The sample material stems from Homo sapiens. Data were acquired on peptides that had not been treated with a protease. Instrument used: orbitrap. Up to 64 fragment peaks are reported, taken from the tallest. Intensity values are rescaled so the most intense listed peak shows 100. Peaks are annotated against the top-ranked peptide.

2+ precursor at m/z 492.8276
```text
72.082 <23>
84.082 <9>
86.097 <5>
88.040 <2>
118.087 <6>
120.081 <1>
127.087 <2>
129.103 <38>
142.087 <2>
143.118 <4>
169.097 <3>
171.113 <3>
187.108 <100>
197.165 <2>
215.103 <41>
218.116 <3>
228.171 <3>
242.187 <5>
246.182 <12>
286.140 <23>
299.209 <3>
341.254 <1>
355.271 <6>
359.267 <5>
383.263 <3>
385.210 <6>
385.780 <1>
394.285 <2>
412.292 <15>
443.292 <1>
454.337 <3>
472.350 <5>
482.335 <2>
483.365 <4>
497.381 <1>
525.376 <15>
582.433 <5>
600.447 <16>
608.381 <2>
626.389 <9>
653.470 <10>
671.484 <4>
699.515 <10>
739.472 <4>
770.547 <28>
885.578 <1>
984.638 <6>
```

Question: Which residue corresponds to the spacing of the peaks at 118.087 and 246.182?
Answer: Spacing 128.095 -> lysine (K), residue mass 128.095.

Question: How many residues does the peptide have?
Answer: 9 residues.

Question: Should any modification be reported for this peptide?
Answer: No modifications to list.

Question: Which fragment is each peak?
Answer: 187.108 a2, 215.103 b2, 770.547 y7, 72.082 immonium V, 286.140 b3, 600.447 y5, 412.292 internal AVKI, 246.182 y2, 699.515 y6, 84.082 immonium K-17, 626.389 b6, 355.271 internal KIL, 118.087 y1, 385.210 b4, 86.097 immonium L/I, 242.187 internal KI, 359.267 y3, 472.350 y4, 483.365 internal KILK, 143.118 internal VA-28, 739.472 b7, 299.209 internal AVK, 171.113 internal VA, 454.337 y4-18, 228.171 y2-18, 608.381 b6-18, 88.040 a1, 385.780 y7^2+, 341.254 y3-18

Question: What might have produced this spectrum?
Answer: DVAVKILKV [98%]

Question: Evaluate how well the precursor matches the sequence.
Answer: m/z (calc) = 492.8262; error = +2.8 ppm.